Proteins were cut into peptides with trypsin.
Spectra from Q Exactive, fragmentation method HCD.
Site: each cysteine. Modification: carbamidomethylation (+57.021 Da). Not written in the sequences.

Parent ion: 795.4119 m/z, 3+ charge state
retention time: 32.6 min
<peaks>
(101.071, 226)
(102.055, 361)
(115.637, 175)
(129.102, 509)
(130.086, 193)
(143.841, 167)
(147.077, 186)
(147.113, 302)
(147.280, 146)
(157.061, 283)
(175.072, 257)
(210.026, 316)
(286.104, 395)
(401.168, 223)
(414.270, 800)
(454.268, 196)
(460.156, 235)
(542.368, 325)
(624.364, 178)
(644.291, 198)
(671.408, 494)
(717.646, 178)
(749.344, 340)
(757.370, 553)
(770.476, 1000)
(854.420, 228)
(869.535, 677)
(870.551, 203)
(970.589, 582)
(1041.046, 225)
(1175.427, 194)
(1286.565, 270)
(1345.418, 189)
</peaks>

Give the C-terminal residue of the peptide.
Lysine (K).

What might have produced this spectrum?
{"SSEPVKEPSTDEQTVVEKPAVK": 0.99}

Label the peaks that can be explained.
770.476,y7
414.270,y4
869.535,y8
970.589,y9
757.370,b7
129.102,y1-H2O
671.408,y6
286.104,b3-H2O
102.055,imm. E
749.344,b14-H2O++
542.368,y5
147.113,y1
157.061,b2-H2O
1286.565,b12
175.072,b2
854.420,b8
101.071,imm. Q
1041.046,y19++
401.168,b4
454.268,int. EPVK
130.086,y1-NH3
147.077,a2

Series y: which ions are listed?
y1, y4, y5, y6, y7, y8, y9 and y19.

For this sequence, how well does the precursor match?
Taking 795.4112 as the calculated m/z, the error equals +0.8 ppm.